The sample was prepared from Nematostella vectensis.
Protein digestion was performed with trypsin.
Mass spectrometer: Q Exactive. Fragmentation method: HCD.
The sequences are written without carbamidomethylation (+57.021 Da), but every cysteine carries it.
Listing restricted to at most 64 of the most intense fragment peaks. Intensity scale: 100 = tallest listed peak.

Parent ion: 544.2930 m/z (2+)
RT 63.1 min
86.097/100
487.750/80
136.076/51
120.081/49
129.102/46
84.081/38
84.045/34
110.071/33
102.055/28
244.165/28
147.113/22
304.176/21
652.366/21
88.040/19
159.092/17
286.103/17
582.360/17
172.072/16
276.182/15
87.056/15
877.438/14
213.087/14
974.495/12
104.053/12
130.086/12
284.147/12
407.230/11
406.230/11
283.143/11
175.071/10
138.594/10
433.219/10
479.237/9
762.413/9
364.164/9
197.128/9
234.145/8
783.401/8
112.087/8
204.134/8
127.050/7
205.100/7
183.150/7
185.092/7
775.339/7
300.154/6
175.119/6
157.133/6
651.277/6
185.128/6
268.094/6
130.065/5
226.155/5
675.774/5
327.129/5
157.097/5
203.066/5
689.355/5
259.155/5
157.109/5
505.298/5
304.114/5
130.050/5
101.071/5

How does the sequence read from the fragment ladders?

Given a precursor m/z of 544.2930 and a charge of 2+, the neutral mass equals 1086.571 Da.

y ladder (C-terminus first), start = water + proton (19.018):
y1 147.113: +128.095 = K
y2 244.165: +97.052 = P
y3 407.230: +163.065 = Y
y 762.413: +355.183 = a gap, not read here
y 877.438: +115.025 = D
y 974.495: +97.057 = P
Last y ion to whole peptide (MH+): 113.08 = L/I

These steps get as far as LPD<gap 355.183>YPK, leaving the gaps open. Leu and Ile weigh the same, so both are written L.

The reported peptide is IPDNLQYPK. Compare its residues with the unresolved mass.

- NLQ: calculated 355.186, observed 355.183
Calculated mass 1086.571 Da; observed 1086.571 Da.

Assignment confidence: 0.99
Peak assignments:
86.10  Imm-L/I
487.75  y(8)++
136.08  Imm-Y
129.10  y(1)-H2O+
84.08  Imm-K-NH3
84.05  Imm-Q-NH3
244.17  y(2)+
147.11  y(1)+
88.04  Imm-D
87.06  Imm-N
877.44  y(7)+
974.50  y(8)+
130.09  y(1)-NH3+
407.23  y(3)+
479.24  y(8)-NH3++
762.41  y(6)+
183.15  a(2)+
226.16  y(2)-H2O+
327.13  int(PDN)
101.07  Imm-Q